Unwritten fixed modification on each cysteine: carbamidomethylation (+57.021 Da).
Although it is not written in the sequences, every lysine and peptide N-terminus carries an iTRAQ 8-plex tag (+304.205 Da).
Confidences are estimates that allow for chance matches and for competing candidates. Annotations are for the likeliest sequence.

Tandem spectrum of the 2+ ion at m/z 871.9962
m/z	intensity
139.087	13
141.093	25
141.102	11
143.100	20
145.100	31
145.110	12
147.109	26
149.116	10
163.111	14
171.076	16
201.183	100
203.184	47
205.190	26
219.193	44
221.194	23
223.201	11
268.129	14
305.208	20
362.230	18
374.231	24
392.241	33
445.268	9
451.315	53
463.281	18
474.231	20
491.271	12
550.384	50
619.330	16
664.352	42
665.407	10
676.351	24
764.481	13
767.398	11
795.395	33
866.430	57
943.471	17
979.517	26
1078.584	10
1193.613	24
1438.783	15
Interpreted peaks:
ion	m/z
b1	392.24
b2-H2O	445.27
y1	451.32
b2	463.28
y2	550.38
b4	664.35
y3	665.41
y4	764.48
a5	767.40
b5	795.40
b6	866.43
b7	979.52
b8	1078.58
b9	1193.61
Matches:
  SASNMAIVDVK 99%
Modified residues: only the fixed ones
Molecular formula: C61[13C]14H131N19[15N]2O23S
Calculated monoisotopic mass: 1741.9858 Da
Precursor mass error: -4.5 ppm
Intensity explained: 39%
Backbone bonds with an ion: 9 of 10
Protein's organism: Homo sapiens
Observed mass: 1741.978 Da
Order not fixed by the main ion series: S3-N4

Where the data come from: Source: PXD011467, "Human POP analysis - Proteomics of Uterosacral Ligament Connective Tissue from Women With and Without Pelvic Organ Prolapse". Sample from Homo sapiens. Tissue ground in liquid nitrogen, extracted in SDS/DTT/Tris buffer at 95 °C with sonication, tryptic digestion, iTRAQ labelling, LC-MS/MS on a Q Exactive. Sample details: material: uterosacral ligament connective tissue. Enzyme: trypsin. Which instrument? Q Exactive.